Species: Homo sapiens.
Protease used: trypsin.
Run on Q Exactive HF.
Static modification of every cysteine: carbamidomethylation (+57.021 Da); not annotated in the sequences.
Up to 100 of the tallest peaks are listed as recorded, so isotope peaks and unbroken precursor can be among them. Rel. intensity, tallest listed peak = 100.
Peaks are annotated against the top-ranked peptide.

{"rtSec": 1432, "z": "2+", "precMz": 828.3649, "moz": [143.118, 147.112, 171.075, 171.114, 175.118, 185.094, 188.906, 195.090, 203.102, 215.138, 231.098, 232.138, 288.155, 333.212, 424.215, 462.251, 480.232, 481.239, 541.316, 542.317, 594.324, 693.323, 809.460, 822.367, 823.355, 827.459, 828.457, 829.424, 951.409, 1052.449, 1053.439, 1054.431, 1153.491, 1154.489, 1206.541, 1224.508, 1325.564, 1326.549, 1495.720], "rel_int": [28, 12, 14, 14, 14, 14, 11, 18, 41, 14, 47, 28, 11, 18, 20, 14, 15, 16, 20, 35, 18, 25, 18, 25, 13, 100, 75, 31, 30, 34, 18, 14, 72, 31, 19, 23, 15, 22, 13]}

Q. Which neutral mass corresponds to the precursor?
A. 1654.715 Da. Working: subtract the proton mass 1.00728 from the m/z, then multiply by 2.

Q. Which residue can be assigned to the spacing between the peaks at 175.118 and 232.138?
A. Observed difference: 57.020. Matching residue: glycine (G). Residue mass: 57.021.

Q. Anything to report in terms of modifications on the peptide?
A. No, none to report.

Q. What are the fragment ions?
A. 1153.491 (y10); 231.098 (int(TE)); 203.102 (int(TT)); 1052.449 (y9); 1154.489 (y10 M+1); 951.409 (y8); 143.118 (a2); 232.138 (y2); 822.367 (y7); 693.323 (y6); 1206.541 (y11-H2O); 1325.564 (y12); 171.114 (b2); 185.094 (int(TT-H2O)); 175.118 (y1); 462.251 (y4)

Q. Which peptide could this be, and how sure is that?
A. GICTATTEEACMVGR [0.99]

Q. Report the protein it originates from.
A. Prostate and testis expressed protein 1 (PATE1, Q8WXA2), residues 65 to 79.

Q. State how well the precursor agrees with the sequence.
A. With a calculated m/z of 828.3629, the error comes to +2.4 ppm.